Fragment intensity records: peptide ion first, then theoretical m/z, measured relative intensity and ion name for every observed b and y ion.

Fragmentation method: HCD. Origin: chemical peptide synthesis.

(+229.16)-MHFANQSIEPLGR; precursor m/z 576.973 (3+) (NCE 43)
175.119	16	y1
221.642	2	y4++
232.140	9	y2
249.638	19	b2++
323.173	23	b3++
345.224	5	y3
358.691	13	b4++
361.211	49	b1
415.713	13	b5++
442.277	63	y4
479.742	3	b6++
498.270	100	b2
571.320	12	y5
645.338	13	b3
684.404	10	y6
716.375	6	b4
771.436	13	y7
830.418	6	b5
899.495	2	y8
1013.537	2	y9
1084.575	1	y10

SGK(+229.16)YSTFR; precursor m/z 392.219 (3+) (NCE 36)
145.061	62	b2
175.119	100	y1
251.663	4	b3++
322.187	23	y2
423.235	49	y3
502.319	87	b3
510.267	98	y4
515.798	13	y6++
544.309	15	y7++
665.382	2	b4
673.330	43	y5

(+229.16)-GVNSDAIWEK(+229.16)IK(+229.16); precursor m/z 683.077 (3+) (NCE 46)
287.192	36	b1
376.276	40	y1
386.260	20	b2
423.812	5	y3++
489.360	21	y2
500.303	17	b3
581.373	7	y5++
587.335	7	b4
702.362	100	b5
773.399	50	b6
779.935	2	b10++
846.618	7	y3
886.483	25	b7
975.660	6	y4
1072.562	7	b8
1161.740	6	y5
1201.605	6	b9

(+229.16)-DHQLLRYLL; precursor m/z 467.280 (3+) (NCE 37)
132.102	17	y1
241.632	30	b2++
245.186	4	y2
305.661	53	b3++
345.197	100	b1
362.203	13	b4++
408.249	1	y3
418.745	4	b5++
482.256	79	b2
496.796	36	b6++
564.350	26	y4
578.327	8	b7++
610.315	10	b3
634.869	2	b8++
677.434	36	y5
723.399	2	b4
790.519	27	y6
836.483	1	b5
918.577	6	y7

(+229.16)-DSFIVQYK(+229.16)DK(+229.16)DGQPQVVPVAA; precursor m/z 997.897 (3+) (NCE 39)
161.092	27	y2
260.160	15	y3
345.197	96	b1
357.213	76	y4
432.229	54	b2
456.282	8	y5
579.298	100	b3
692.382	84	b4
720.419	15	b8++
777.932	53	b9++
791.450	47	b5
919.509	27	b6
956.561	5	b10++
965.541	5	y10
1014.074	39	b11++
1042.585	9	b12++
1082.572	11	b7
1106.615	32	b13++
1155.141	3	b14++
1219.170	16	b15++
1268.704	4	b16++
1439.830	3	b8
1554.857	9	b9

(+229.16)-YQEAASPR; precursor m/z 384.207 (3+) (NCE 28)
175.119	64	y1
272.172	38	y2
359.204	55	y3
393.234	3	b1
430.241	95	y4
501.278	100	y5
521.292	83	b2
630.321	79	y6
650.335	13	b3